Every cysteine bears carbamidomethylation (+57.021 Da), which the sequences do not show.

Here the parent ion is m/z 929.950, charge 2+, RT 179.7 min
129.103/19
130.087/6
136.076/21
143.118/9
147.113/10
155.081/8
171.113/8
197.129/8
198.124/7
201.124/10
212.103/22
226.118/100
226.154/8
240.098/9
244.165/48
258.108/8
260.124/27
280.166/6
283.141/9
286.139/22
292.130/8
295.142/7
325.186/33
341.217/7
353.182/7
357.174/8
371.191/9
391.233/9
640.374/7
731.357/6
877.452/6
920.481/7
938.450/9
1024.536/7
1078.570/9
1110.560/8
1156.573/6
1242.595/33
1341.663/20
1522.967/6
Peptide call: SGFPQVSMFFTHTFPK picked at isotope +1
Match confidence: 80%
Other contenders: SGFPQ(+0.98)VSMFFTHTFPK [10%]
A deamidated peptide is hard to tell from a heavier isotope of the unmodified one.
Taxon: Homo sapiens; Precursor neutral mass: 1857.885 Da (M+1 peak)
Annotated peaks (first sequence): y1 +K (147.113), y2 +P (244.165), y3 +F (391.233), y7 (877.452), y8 +F (1024.536), y10 +SM (1242.595), y11 +V (1341.663), b3 +SGF (292.130), y1-18 (129.103), y1-17 (130.087), y2-18 (226.154), int(PQV) (325.186)

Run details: Biological source: Homo sapiens. Recorded for this sample: material: colon mucosa biopsy (sigmoid); clinical group: healthy control; method: nanoLC C18, Q Exactive Plus, positive DDA, label-free. The sample was digested using trypsin. Method used for fragmentation: HCD.